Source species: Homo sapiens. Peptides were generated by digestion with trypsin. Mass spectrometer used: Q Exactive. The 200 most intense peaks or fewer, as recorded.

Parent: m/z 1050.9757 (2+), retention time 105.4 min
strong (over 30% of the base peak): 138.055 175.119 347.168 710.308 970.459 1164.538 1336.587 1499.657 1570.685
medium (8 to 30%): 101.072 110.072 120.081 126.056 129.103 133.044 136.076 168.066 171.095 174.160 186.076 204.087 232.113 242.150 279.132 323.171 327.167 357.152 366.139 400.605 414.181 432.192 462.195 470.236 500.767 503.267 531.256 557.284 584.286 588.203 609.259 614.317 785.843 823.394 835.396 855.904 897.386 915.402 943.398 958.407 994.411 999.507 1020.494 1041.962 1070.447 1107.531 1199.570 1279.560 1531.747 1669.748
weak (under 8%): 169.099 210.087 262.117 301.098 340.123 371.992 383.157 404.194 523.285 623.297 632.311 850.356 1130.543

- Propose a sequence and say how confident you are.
  1. LGTC(+57.02)VAYGDGHFITFDGDR | 99%

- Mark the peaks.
  y1 +R at 175.119, y3 +GD at 347.168, y4 +D at 462.195, y5 +F at 609.259, y6 +T at 710.308, y7 +I at 823.394, y8 +F at 970.459, y9 +H at 1107.531, y10 +G at 1164.538, y11 +D at 1279.560, y12 +G at 1336.587, y13 +Y at 1499.657, y14 +A at 1570.685, y14++ at 785.843, y15 +V at 1669.748, y15++ at 835.396, y16++ +C(+57.02) at 915.402, b4 at 432.192, b5 +V at 531.256, b10 at 994.411, b4-H2O at 414.181, b6-H2O at 584.286, b17-H2O++ at 897.386, a4 at 404.194, precursor-H2O++ at 1041.962, Imm-H at 110.072, Imm-F at 120.081, Imm-C(cam) at 133.044, Imm-Y at 136.076